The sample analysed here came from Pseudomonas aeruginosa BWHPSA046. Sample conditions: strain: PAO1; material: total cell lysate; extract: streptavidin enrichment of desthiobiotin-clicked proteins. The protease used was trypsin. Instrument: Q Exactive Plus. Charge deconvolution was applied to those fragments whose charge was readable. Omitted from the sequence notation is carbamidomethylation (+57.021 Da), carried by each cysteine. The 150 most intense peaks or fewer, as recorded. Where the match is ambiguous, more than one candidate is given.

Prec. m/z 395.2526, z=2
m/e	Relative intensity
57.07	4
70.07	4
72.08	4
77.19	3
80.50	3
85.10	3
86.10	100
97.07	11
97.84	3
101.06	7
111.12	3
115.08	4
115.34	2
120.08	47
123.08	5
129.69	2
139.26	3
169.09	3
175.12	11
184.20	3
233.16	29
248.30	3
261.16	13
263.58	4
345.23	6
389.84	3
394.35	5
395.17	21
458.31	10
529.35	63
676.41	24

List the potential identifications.
- IFALLGR (confidence 99%)

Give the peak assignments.
imm. L/I at 86.10; imm. F at 120.08; y(1) at 175.12; a(2) at 233.16; b(2) at 261.16; y(3) at 345.23; y(4) at 458.31; y(5) at 529.35; y(6) at 676.41

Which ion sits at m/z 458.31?
The peak at m/z 458.31 is y(4): the last 4 residues (LLGR), charge 1+.

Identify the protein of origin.
Ribosomal RNA large subunit methyltransferase J (rlmJ, A0A071L2W9), residues 24 to 30.

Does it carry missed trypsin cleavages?
Count: 0.

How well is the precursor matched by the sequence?
Using the theoretical m/z of 395.2527, one obtains an error of -0.3 ppm.